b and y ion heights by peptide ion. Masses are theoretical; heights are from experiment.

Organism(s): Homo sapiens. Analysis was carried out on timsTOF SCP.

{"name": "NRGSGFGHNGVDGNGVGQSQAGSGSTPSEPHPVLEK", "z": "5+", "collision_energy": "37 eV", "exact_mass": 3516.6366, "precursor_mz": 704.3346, "peak_mz": [389.239, 410.240, 464.213, 492.723, 542.258, 566.803, 585.361, 599.771, 628.282, 689.354, 732.870, 761.381, 796.899, 813.375, 819.472, 860.929, 927.418, 1083.508, 1132.600], "rel": [100, 13, 90, 88, 14, 83, 60, 89, 48, 73, 73, 99, 84, 55, 30, 66, 53, 62, 19], "ion": ["y3", "y7++", "b9++", "b10++", "b11++", "y10++", "y5", "b12++", "b13++", "y13++", "y14++", "y15++", "y16++", "b8", "y7", "y17++", "b9", "b11", "y10"]}

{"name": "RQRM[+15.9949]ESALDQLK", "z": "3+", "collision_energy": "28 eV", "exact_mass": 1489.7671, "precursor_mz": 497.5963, "peak_mz": [260.197, 285.167, 359.177, 388.255, 402.693, 438.211, 494.753, 503.282, 525.760, 552.267, 616.296, 616.366, 672.838, 687.404, 774.436, 875.415, 903.478], "rel": [30, 30, 36, 46, 40, 65, 56, 28, 41, 100, 90, 44, 60, 10, 28, 49, 29], "ion": ["y2", "b2", "b5++", "y3", "b6++", "b7++", "b8++", "y4", "y9++", "b9++", "b10++", "y5", "b11++", "y6", "y7", "b7", "y8"]}

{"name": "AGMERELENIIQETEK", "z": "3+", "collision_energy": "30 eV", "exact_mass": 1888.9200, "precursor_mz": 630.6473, "peak_mz": [374.198, 377.203, 389.149, 458.713, 515.735, 545.250, 572.277, 634.304, 674.293, 747.388, 787.377, 807.893, 860.472, 916.419, 974.515, 1030.462, 1143.546], "rel": [72, 54, 33, 95, 66, 44, 100, 76, 51, 62, 35, 85, 39, 30, 39, 6, 20], "ion": ["y6++", "y3", "b4", "b8++", "b9++", "b5", "b10++", "y5", "b6", "y6", "b7", "b14++", "y7", "b8", "y8", "b9", "b10"]}

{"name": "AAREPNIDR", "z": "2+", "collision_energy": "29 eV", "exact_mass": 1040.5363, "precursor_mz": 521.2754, "peak_mz": [290.146, 299.183, 403.230, 428.225, 517.273, 525.278, 614.326, 639.321, 743.368, 867.432], "rel": [70, 38, 63, 58, 70, 50, 87, 40, 23, 100], "ion": ["y2", "b3", "y3", "b4", "y4", "b5", "y5", "b6", "y6", "b8"]}

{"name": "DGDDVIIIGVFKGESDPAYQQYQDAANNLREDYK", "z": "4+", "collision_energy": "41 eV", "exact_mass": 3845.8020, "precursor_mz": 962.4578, "peak_mz": [288.083, 310.176, 403.110, 502.178, 615.262, 728.346, 729.877, 823.431, 830.907, 841.430, 898.452, 914.952, 928.432, 1094.009, 1122.554, 1151.522, 1503.697], "rel": [33, 26, 37, 100, 35, 27, 4, 23, 58, 53, 19, 4, 36, 40, 38, 36, 24], "ion": ["b3", "y2", "b4", "b5", "b6", "b7", "b14++", "y6", "b16++", "b8", "b9", "b18++", "y15++", "y18++", "y9", "y19++", "y26++"]}

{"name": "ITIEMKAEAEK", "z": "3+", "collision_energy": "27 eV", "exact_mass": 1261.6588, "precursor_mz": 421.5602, "peak_mz": [347.193, 476.235, 524.771, 547.272, 575.295, 675.367, 806.408, 935.450], "rel": [58, 34, 79, 30, 57, 80, 100, 48], "ion": ["y3", "y4", "y9++", "y5", "y10++", "y6", "y7", "y8"]}

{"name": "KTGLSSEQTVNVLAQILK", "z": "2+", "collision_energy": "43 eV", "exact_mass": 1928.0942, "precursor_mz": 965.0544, "peak_mz": [260.197, 373.281, 487.287, 501.340, 572.377, 574.320, 685.461, 703.362, 898.572, 1145.580, 1244.648], "rel": [77, 87, 62, 72, 63, 46, 65, 66, 100, 47, 65], "ion": ["y2", "y3", "b5", "y4", "y5", "b6", "y6", "b7", "y8", "b11", "b12"]}

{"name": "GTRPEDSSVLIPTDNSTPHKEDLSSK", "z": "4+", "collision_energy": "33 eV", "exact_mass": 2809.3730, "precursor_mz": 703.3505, "peak_mz": [434.261, 521.762, 541.273, 549.288, 578.304, 656.300, 678.330, 729.347, 743.332, 779.871, 828.397, 830.364, 884.939, 885.929, 929.432, 941.481, 1040.537, 1042.516, 1155.600], "rel": [42, 56, 43, 48, 42, 28, 74, 46, 29, 50, 100, 36, 42, 10, 45, 61, 17, 50, 31], "ion": ["y4", "b10++", "b5", "y5", "b11++", "b6", "y6", "y13++", "b7", "y14++", "y15++", "b8", "y16++", "b17++", "b9", "y17++", "y9", "b10", "b11"]}

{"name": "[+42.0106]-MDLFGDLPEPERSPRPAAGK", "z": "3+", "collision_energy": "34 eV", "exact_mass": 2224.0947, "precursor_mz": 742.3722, "peak_mz": [289.085, 402.169, 443.261, 470.278, 549.238, 583.325, 606.259, 696.373, 721.286, 752.915, 783.447, 810.429, 834.370, 838.939, 912.474, 969.016, 1011.491, 1026.529, 1157.518], "rel": [39, 59, 19, 30, 17, 33, 24, 56, 15, 32, 14, 16, 10, 100, 21, 18, 16, 32, 14], "ion": ["b2", "b3", "y5", "y9++", "b4", "y11++", "b5", "y13++", "b6", "y14++", "y8", "y15++", "b7", "y16++", "y17++", "y18++", "b18++", "y19++", "b10"]}

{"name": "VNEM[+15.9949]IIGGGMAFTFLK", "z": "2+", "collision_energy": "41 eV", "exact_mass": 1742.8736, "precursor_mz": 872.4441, "peak_mz": [214.119, 343.161, 407.265, 490.197, 508.313, 603.281, 655.381, 716.365, 726.419, 773.386, 830.408, 857.459, 887.429, 914.480, 971.502, 1018.470, 1028.523, 1141.607, 1236.575, 1254.692, 1401.727], "rel": [30, 71, 40, 62, 59, 39, 45, 69, 32, 33, 41, 21, 5, 54, 100, 26, 73, 6, 11, 26, 39], "ion": ["b2", "b3", "y3", "b4", "y4", "b5", "y5", "b6", "y6", "b7", "b8", "y7", "b9", "y8", "y9", "b10", "y10", "y11", "b12", "y12", "y13"]}

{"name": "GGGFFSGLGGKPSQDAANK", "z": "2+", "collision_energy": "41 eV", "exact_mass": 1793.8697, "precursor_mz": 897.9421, "peak_mz": [261.156, 403.230, 553.241, 646.315, 723.346, 733.348, 830.400, 965.484, 1072.538, 1242.644, 1329.676], "rel": [81, 100, 49, 14, 49, 66, 55, 65, 60, 49, 43], "ion": ["y2", "y4", "b6", "y6", "b8", "y7", "y8", "b11", "y11", "y13", "y14"]}

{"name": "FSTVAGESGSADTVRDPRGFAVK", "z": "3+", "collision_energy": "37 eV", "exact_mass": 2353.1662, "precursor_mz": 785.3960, "peak_mz": [336.155, 387.735, 435.224, 506.261, 774.462, 788.416, 924.964, 960.482, 1060.540], "rel": [58, 100, 42, 51, 49, 42, 66, 55, 50], "ion": ["b3", "y7++", "b4", "b5", "y7", "y15++", "y18++", "y19++", "y21++"]}